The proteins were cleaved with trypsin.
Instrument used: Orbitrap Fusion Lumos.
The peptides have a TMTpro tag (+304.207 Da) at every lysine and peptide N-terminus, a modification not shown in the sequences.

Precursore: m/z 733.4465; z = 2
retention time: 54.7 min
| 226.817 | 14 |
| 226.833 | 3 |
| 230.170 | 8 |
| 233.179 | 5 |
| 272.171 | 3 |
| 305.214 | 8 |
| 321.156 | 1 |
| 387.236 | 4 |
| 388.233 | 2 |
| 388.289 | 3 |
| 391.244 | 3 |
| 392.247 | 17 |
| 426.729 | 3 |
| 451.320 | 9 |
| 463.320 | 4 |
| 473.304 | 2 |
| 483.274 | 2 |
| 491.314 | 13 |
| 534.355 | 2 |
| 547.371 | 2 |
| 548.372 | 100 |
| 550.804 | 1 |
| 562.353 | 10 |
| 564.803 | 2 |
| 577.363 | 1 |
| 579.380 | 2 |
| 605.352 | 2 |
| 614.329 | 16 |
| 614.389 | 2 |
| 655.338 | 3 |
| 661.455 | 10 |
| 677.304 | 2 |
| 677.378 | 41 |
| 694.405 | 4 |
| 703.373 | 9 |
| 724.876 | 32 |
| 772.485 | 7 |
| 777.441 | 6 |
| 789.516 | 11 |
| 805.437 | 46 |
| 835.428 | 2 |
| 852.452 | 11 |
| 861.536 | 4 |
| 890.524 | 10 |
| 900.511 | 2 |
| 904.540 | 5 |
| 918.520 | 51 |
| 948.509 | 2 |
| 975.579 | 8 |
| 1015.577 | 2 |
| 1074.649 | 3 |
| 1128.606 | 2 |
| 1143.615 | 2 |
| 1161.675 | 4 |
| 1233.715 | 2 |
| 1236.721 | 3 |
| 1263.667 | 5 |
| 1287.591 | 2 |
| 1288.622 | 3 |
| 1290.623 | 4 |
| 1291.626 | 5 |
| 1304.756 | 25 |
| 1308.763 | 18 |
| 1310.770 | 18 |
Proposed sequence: SVADQLPK
Posterior probability: 99%
Also possible: none
Mods: only the fixed ones
Calculated mass: 1464.8797 Da
Error: -0.9 ppm
Explained intensity: 60%
Bond coverage: 7 of 7
Precursor neutral mass: 1464.878 Da
Fragment annotation:
305.214 cleaved tag
392.247 b1
451.320 y1
463.320 a2
473.304 b2-H2O
491.314 b2
534.355 a3
548.372 y2
562.353 b3
661.455 y3
677.378 b4
772.485 y4-NH3
777.441 a5
789.516 y4
805.437 b5
890.524 a6
900.511 b6-H2O
904.540 y5
918.520 b6
975.579 y6
1015.577 b7
1074.649 y7